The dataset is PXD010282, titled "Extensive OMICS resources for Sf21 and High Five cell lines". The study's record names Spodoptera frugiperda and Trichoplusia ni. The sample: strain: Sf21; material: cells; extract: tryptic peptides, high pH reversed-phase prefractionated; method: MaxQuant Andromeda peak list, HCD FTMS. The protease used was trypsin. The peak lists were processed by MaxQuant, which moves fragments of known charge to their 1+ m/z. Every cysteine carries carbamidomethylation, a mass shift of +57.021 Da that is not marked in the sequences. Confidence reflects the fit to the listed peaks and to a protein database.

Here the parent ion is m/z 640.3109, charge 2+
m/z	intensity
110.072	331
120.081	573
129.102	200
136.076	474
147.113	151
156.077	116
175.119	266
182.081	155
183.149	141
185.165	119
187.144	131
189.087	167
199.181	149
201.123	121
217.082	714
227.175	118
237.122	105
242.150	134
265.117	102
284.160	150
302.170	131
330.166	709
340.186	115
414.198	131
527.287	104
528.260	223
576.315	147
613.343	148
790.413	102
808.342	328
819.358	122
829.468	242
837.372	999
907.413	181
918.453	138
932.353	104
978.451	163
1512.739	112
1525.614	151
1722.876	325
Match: none found